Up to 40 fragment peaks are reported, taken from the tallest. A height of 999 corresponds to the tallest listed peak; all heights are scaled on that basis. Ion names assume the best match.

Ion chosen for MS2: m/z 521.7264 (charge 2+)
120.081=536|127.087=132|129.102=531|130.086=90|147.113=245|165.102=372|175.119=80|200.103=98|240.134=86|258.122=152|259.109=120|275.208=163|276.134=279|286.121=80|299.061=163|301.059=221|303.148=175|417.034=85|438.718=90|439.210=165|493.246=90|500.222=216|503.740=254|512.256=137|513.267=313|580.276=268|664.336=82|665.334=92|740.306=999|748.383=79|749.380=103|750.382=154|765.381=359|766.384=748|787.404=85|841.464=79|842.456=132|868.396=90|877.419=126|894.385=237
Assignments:
  147.11 y_1 +K
  493.25 y_4 +SMQ
  580.28 y_5 +S
  740.31 y_6 +C[+57.0215]
  303.15 b_2 +MK[+43.0058]
  129.10 y_1-H2O
  130.09 y_1-NH3
  894.39 y_7-NH3
  286.12 b_2-NH3
Sequence: MK[+43.0058]C[+57.0215]SSMQK, 45% or [+43.0058]-MKC[+57.0215]SSMQK, 45%
Observed mass: 1041.438 Da

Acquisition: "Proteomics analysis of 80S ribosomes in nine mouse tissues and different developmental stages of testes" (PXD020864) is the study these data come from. In terms of species, the sample is from Mus musculus. Recorded for this sample: material: kidney; time: adult; extract: 80S ribosome (monosome) proteins. Proteolytic enzyme: trypsin. The fragmentation method was HCD, and the measurements were made on Orbitrap Fusion Lumos.